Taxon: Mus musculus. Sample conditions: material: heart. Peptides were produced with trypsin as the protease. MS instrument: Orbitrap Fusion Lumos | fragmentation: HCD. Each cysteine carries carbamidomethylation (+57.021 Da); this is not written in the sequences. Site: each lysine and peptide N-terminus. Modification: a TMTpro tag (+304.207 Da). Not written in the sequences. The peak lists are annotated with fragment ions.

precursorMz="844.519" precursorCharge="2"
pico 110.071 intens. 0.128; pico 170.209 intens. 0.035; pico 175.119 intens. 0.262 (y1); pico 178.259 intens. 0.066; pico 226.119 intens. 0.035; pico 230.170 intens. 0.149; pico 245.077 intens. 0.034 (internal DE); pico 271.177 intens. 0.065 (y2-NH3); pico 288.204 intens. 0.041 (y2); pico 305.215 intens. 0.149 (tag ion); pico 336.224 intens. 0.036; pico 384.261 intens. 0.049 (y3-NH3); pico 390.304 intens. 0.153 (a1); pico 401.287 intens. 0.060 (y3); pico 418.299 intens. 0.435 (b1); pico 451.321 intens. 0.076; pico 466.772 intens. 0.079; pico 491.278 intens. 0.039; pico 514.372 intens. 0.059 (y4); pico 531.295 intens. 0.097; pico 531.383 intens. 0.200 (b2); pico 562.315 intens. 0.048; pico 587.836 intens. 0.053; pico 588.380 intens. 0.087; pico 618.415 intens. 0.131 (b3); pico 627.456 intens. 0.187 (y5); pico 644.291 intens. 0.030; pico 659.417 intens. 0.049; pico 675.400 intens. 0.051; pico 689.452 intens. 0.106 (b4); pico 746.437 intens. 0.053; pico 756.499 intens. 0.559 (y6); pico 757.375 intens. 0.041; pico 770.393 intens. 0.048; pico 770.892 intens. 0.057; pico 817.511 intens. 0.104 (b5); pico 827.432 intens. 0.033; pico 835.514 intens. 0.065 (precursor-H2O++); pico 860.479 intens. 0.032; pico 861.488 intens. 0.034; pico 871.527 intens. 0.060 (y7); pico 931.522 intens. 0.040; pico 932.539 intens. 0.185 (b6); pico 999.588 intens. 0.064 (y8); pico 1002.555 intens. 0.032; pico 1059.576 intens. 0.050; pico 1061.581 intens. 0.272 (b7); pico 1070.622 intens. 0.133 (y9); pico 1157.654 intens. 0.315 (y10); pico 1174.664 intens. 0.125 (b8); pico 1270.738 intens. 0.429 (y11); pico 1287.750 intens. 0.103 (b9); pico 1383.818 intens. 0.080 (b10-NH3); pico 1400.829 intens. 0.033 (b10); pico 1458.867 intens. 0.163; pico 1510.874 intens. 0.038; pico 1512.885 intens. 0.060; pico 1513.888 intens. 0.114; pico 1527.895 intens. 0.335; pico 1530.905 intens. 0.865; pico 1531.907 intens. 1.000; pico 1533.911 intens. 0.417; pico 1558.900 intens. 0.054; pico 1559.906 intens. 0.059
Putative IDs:
1. LLSAQDEILLLR [confident]
Modifications: only the fixed ones | Molecular formula: C70[13C]7H135N17[15N]2O22 | Calculated mass: 1687.0205 Da | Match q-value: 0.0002 | Protein match: Sarcolemmal membrane-associated protein (Slmap, Q3URD3) | Taxon: Mus musculus | Observed mass: 1687.023 Da